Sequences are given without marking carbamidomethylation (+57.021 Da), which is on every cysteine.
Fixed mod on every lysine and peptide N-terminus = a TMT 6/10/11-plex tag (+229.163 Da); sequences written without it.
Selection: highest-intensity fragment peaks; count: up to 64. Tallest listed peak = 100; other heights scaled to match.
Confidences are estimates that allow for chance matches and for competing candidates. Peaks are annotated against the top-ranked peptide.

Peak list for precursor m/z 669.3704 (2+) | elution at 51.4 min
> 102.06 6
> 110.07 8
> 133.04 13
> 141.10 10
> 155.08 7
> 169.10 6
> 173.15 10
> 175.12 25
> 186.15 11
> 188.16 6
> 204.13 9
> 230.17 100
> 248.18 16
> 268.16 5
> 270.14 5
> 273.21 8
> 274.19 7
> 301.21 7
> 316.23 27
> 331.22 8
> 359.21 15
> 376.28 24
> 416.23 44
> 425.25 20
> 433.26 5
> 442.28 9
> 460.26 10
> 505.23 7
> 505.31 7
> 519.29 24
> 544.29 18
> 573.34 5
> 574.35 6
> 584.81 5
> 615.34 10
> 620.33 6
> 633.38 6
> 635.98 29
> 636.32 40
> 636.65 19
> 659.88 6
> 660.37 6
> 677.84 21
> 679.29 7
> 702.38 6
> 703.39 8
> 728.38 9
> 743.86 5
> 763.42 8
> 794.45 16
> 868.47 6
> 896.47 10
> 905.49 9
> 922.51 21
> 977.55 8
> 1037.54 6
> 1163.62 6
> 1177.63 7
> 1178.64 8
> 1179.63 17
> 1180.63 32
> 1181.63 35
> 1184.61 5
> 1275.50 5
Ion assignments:
175.12,y1 +R
442.28,y4 +PGL
794.45,y8
922.51,y9 +Q
1037.54,y10 +D
301.21,b1 +A
416.23,b2 +D
544.29,b3 +Q
728.38,b5 +PS
896.47,b7 +PA
1163.62,b10 +PGL
425.25,y4-NH3
905.49,y9-NH3
273.21,a1
868.47,a7
660.37,p-H2O++
268.16,internal PGL
230.17,intact tag
Peptide: ADQPSPAPGLR
Posterior probability: 99%
Mods: only the fixed ones
Monoisotopic mass: 1336.7302 Da
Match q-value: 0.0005
Stretches of unproven order: P4-S5, P6-A7, P8-L10

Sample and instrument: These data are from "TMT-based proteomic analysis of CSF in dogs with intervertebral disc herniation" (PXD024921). The sample originates from Canis lupus familiaris. Sample conditions: material: cerebrospinal fluid; multiplexed groups: intervertebral disc herniation and healthy control, with pooled internal standard. Protein cleavage by trypsin. Run on Q Exactive Plus.